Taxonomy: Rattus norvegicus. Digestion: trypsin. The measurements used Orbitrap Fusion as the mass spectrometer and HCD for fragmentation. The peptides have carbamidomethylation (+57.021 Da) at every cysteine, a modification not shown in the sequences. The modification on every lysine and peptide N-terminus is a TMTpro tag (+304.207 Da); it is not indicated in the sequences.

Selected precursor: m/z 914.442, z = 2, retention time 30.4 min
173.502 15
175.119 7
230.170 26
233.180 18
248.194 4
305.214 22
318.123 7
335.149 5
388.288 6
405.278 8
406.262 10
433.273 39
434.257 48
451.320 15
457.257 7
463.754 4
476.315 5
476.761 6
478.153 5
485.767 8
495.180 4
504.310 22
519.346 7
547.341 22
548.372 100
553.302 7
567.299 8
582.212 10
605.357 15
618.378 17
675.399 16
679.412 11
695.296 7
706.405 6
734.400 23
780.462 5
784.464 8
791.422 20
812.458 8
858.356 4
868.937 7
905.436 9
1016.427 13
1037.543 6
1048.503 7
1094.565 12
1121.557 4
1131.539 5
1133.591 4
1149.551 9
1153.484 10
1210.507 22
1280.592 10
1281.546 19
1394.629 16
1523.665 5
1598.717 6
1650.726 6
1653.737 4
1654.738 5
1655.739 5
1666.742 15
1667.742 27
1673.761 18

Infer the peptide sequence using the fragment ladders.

Since the precursor at m/z 914.442 has charge 2+, its neutral mass is 1826.869 Da.

y-ion series, C-terminus onward, starting at 19.018 (water plus a proton):
y1 175.119: +156.101 = R
y2 335.149: +160.030 = C(+57.02)
y3 495.180: +160.031 = C(+57.02)
y4 582.212: +87.032 = S
y5 695.296: +113.084 = L/I
y6 858.356: +163.060 = Y
y8 1016.427: +158.071 = tentatively A + S, or G + T, order unknown
y9 1153.484: +137.057 = H
y10 1210.507: +57.023 = G
y11 1281.546: +71.039 = A
y12 1394.629: +113.083 = L/I
The gap from the last y ion to the whole peptide (MH+) is 433.25, which corresponds to E with the terminal +304.21

b ladder from the N-terminus, baseline proton = 1.007:
b1 434.257: +433.250 = E with the terminal +304.21
b2 547.341: +113.084 = L/I
b3 618.378: +71.037 = A
b4 675.399: +57.021 = G
b5 812.458: +137.059 = H
b? 1133.591: +321.133 = a gap that this step does not resolve

So far the sequence reads ELAGH<gap 158.071>YLSCCR, with masses in place of the unread parts. Mass does not tell L from I, so L stands for either.

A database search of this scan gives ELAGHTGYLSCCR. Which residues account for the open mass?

- TG: calculated 158.069, observed 158.071
Total: 1826.873 Da calculated, 1826.869 Da from the precursor.

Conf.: 0.99
Fragment annotation:
ion	m/z
y1	175.119
cleaved tag	305.214
y2-NH3	318.123
y2	335.149
a1	406.262
b1	434.257
b6++	457.257
b7-H2O++	476.761
y3-NH3	478.153
b7++	485.767
y3	495.180
a2	519.346
b2	547.341
b8++	567.299
y4	582.212
b3	618.378
b4	675.399
y5	695.296
a5	784.464
b5	812.458
y6	858.356
precursor-H2O++	905.436
y8	1016.427
b8	1133.591
y9	1153.484
y10	1210.507
y11	1281.546
y12	1394.629